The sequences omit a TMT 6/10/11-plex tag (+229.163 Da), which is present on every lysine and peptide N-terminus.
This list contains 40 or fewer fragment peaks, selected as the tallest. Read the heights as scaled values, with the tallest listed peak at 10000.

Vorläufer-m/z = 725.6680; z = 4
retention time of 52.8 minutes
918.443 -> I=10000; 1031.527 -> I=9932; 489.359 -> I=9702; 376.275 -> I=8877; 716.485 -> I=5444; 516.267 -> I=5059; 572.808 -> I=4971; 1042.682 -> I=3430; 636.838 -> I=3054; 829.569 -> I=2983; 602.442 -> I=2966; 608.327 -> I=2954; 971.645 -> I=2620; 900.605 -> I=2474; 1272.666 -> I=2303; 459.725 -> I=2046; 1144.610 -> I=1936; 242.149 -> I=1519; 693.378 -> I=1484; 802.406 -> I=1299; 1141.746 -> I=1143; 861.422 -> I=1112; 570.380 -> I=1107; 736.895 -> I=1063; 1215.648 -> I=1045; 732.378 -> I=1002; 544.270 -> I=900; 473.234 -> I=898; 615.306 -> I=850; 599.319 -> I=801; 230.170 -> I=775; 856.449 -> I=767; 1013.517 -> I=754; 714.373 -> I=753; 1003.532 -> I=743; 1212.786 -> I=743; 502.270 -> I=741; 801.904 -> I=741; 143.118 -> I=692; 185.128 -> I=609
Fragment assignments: 376.28 y1 +K, 489.36 y2 +L, 602.44 y3 +L, 716.49 y4 +N, 829.57 y5 +L, 900.61 y6 +A, 971.65 y7 +A, 1042.68 y8 +A, 1141.75 y9 +V, 1212.79 y10 +A, 732.38 b4, 861.42 b5 +E, 918.44 b6 +G, 1031.53 b7 +I, 1144.61 b8 +L, 1215.65 b9 +A, 1272.67 b10 +G, 714.37 b4-H2O, 1013.52 b7-H2O, 1003.53 a7, 185.13 internal-LA, 242.15 internal-LAG, 230.17 cleaved tag
Proposed peptides: {"LMEEEGILAGISSGAAVAAALNLLK": "90%"}
PTMs: only the fixed ones
Calculated monoisotopic mass: 2898.6506 Da
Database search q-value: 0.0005
Measured neutral mass: 2898.643 Da

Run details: A single TMT-labelled proteomics run of an Erwinia sample, apparently testing acquisition settings (Top10 HCD, isolation width 2, stepped collision energy 45, 60 min gradient). TMT-labelled peptides; LC-MS/MS with Top10 HCD, isolation window 2, stepped collision energy 45, 60 min gradient. Protease used: trypsin. Fragmentation = HCD.